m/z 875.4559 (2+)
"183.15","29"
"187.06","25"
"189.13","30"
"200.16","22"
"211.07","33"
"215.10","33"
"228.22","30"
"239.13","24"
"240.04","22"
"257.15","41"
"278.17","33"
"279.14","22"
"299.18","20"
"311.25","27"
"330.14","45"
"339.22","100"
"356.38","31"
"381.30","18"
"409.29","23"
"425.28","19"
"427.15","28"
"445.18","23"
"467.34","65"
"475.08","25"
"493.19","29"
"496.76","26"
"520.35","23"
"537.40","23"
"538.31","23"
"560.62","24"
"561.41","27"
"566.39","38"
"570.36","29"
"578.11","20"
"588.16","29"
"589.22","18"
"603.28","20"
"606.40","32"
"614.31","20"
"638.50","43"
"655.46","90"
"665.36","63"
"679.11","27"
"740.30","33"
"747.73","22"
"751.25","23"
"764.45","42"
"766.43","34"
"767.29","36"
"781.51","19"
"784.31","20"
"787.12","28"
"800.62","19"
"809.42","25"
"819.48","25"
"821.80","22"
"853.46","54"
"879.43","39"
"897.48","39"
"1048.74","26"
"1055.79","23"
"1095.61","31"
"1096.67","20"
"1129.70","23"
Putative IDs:
#1 LTIDYYGAPTPIQQVA (fairly confident)
Modifications: none | Error: -0.7 ppm | Bond coverage: 6 of 15 | Protein's organism: Ruminiclostridium cellulolyticum | Precursor neutral mass: 1748.897 Da
Ion assignments:
655.46: y6
853.46: y8
897.48: b8
879.43: b8-H2O
215.10: b2
606.40: b5
1095.61: b10
189.13: y2
445.18: y4
299.18: y3-H2O
1096.67: b10 iso1
425.28: b4-H2O

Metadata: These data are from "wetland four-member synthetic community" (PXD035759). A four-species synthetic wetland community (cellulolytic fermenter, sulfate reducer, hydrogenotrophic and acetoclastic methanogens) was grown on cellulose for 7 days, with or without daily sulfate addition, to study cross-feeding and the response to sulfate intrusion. Experimental condition: organism: Ruminiclostridium cellulolyticum + Desulfovibrio vulgaris + Methanospirillum hungatei + Methanosaeta concilii; strain: H10 + Hildenborough + JF-1 + GP6; material: cells (quad-culture cell pellet); medium: modified VM medium with 10 g/L cellulose. Peptides were produced with trypsin as the protease. The instrument was LTQ Orbitrap Elite, and the fragmentation method was HCD. MS2 resolution: low (0.5 m/z tolerance).